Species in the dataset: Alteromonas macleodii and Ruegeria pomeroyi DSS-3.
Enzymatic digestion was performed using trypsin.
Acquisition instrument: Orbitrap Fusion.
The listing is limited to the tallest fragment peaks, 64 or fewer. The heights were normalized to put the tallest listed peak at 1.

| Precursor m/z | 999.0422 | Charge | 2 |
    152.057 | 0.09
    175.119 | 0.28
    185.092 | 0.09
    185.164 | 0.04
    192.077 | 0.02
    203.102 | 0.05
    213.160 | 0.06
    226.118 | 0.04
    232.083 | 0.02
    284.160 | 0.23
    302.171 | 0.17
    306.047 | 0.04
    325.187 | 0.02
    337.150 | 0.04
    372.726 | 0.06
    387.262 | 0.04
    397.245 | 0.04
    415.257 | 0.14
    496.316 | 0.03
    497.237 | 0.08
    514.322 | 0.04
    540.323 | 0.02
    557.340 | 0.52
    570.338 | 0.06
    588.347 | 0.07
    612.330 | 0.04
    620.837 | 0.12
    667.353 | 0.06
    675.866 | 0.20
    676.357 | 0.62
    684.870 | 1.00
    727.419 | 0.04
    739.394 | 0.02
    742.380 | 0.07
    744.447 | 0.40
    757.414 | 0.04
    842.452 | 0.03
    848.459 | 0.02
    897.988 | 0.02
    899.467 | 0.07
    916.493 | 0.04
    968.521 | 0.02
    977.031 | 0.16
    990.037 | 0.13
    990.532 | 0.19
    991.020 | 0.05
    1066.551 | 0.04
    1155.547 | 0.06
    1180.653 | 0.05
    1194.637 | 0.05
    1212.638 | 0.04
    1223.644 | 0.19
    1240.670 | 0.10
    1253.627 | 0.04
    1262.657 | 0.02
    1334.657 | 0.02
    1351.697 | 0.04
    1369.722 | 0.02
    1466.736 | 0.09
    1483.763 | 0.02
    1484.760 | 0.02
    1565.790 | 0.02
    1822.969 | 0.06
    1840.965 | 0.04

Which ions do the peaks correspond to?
[(684.87, "y13(2+)"), (676.36, "y13-NH3(2+)"), (744.45, "y7"), (175.12, "y1"), (284.16, "b3-H2O"), (675.87, "y13-H2O(2+)"), (1223.64, "y12-NH3"), (990.53, "parent-NH3(2+)"), (302.17, "b3"), (415.26, "b4"), (990.04, "parent-H2O(2+)"), (620.84, "y12(2+)"), (1240.67, "y12"), (1466.74, "y14-NH3"), (185.09, "b2-H2O"), (497.24, "PQVGD internal"), (899.47, "y9-NH3"), (742.38, "y14(2+)"), (1822.97, "b18"), (213.16, "VL internal"), (203.10, "b2"), (727.42, "y7-NH3"), (514.32, "b5"), (757.41, "b7"), (1351.70, "y13-NH3"), (1253.63, "b12"), (387.26, "a4"), (185.16, "VL-CO internal"), (397.25, "b4-H2O"), (916.49, "y9"), (612.33, "y12-NH3(2+)"), (226.12, "QP internal"), (842.45, "y8-NH3"), (496.32, "b5-H2O"), (1484.76, "y14 iso1"), (1483.76, "y14"), (739.39, "b7-H2O"), (325.19, "PQV internal"), (848.46, "y16(2+)"), (897.99, "y17(2+)"), (1565.79, "y15-NH3")]

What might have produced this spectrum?
TTVLVDQPQVGDSAAALRR (very strong)